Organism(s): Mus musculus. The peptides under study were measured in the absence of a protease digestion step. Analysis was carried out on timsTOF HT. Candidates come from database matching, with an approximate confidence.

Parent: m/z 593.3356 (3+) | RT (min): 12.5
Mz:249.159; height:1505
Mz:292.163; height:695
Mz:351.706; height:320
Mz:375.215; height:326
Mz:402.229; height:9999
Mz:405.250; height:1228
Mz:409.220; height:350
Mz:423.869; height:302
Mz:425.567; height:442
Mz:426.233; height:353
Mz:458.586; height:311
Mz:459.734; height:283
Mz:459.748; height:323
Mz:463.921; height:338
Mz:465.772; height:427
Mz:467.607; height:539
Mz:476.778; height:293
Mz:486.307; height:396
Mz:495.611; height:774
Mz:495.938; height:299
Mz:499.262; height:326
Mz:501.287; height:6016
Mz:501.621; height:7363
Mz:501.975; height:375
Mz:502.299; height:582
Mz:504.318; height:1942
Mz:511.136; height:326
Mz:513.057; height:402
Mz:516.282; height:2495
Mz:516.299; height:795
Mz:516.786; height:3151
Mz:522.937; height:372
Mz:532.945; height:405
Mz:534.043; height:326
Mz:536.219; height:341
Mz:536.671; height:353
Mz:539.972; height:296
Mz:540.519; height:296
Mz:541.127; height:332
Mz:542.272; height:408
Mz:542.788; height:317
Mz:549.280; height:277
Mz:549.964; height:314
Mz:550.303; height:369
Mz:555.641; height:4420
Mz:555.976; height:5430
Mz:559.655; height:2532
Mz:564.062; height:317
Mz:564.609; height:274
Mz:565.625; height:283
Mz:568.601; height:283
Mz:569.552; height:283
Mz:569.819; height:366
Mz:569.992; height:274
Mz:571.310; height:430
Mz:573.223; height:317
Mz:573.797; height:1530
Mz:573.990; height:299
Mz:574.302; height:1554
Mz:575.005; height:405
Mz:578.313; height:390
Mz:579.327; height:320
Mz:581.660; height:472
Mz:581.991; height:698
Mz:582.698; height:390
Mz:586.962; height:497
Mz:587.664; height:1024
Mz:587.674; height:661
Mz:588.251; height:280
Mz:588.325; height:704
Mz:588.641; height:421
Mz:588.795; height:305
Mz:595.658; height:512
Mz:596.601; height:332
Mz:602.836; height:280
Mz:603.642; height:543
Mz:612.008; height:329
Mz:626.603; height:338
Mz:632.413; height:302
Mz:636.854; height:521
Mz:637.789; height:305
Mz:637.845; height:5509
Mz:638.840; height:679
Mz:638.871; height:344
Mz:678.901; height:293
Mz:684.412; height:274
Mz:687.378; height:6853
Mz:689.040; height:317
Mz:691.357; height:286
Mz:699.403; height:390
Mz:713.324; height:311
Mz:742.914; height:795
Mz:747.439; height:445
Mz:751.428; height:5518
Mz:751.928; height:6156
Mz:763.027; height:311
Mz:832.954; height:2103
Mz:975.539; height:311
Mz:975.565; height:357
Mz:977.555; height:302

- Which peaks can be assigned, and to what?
  y_7++ at 402.229; y_13+++ iso1 at 501.621; y_12++ at 687.378; b_13++ at 751.928; y_13+++ at 501.287; y_13++ at 751.428; y_11++ at 637.845; y_14+++ iso1 at 555.976; y_14+++ at 555.641; y_9++ iso1 at 516.786; y_9++ at 516.282; y_14++ at 832.954; b_4+ at 504.318; y_10++ iso1 at 574.302; y_10++ at 573.797; a_2+ at 249.159; b_3+ at 405.250; p-NH3+++ at 587.664; b_13-H2O++ at 742.914; b_6+ at 747.439; b_4-H2O+ at 486.307; b_12-H2O++ at 699.403; int. LDNR at 499.262; y_12+++ at 458.586; b_5+ at 632.413

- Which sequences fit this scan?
  IYKVKDLDNRGLSRT
Assignment confidence: firm, 99%
Lower-ranked matches: none